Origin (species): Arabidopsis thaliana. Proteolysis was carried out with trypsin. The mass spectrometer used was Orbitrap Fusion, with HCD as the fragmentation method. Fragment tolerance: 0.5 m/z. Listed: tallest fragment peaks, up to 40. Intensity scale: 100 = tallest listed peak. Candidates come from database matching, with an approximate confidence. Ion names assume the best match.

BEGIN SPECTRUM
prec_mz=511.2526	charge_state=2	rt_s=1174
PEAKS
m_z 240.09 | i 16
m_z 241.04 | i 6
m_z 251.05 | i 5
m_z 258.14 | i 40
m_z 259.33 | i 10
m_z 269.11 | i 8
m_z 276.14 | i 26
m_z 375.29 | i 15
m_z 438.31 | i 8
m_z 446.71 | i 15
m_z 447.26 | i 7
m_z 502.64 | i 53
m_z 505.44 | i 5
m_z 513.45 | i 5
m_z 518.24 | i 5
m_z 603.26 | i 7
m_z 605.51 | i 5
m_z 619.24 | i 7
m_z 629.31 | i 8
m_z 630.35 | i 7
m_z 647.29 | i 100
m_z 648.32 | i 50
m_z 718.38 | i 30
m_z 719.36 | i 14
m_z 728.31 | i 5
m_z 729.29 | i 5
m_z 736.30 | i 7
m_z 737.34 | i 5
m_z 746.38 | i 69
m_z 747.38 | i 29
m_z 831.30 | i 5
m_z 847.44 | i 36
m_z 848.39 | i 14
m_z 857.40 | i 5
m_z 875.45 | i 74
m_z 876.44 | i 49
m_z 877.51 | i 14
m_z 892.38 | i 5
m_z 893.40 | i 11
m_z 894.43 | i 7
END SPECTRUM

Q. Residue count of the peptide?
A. Number of residues: 8.

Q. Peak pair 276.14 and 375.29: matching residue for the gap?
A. A gap of 99.15 fits valine (V), residue mass 99.07.

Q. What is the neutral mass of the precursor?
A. It comes to 1020.491 Da, via (m/z − 1.00728) × 2.

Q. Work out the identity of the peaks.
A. [(276.14, "y2 +EK"), (375.29, "y3 +V"), (736.30, "y6 +MTE"), (892.38, "y7 +R"), (446.71, "y7++"), (518.24, "b4"), (647.29, "b5 +E"), (746.38, "b6 +V"), (875.45, "b7 +E"), (269.11, "b2-NH3"), (629.31, "b5-H2O"), (728.31, "b6-H2O"), (857.40, "b7-H2O"), (258.14, "a2"), (619.24, "a5"), (718.38, "y6-H2O or a6"), (502.64, "prec-H2O++"), (648.32, "b5 13C"), (747.38, "b6 13C"), (876.44, "b7 13C")]

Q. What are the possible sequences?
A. ERMTEVEK
Estimated probability: 99%